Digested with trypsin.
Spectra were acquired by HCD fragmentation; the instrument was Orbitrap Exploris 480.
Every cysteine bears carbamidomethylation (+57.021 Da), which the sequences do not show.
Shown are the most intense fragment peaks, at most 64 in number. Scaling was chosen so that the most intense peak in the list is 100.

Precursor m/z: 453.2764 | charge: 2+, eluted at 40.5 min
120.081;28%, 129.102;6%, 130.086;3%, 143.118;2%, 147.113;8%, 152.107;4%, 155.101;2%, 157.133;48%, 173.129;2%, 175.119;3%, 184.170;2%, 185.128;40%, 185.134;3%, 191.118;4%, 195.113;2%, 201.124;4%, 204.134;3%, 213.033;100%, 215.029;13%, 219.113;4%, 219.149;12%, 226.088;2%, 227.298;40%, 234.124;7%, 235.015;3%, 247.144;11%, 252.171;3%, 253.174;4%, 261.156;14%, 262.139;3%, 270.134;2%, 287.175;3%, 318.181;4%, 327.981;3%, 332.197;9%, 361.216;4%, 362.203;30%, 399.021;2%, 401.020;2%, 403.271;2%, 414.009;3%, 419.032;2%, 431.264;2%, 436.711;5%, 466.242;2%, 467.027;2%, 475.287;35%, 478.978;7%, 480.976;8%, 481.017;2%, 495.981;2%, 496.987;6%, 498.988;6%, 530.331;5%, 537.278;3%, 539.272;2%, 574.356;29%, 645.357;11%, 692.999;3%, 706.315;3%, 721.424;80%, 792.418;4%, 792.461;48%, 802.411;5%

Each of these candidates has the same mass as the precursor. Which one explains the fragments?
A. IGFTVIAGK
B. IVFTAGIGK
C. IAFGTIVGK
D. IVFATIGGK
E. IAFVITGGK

Best fit: E
The matched b and y ions number 4 for A, 3 for B, 8 for C, 6 for D and 12 for E.

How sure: secure, 99%
Assignments: 120.081 imm F; 129.102 y(1)-H2O; 130.086 y(1)-NH3; 147.113 y(1); 157.133 a(2); 185.128 b(2); 191.118 internal AF-CO; 204.134 y(2); 219.113 internal AF; 219.149 internal FV-CO; 247.144 internal FV; 261.156 y(3); 318.181 internal AFV; 332.197 b(3); 361.216 y(7) 2+; 362.203 y(4); 403.271 a(4); 431.264 b(4); 475.287 y(5); 574.356 y(6); 721.424 y(7); 792.461 y(8)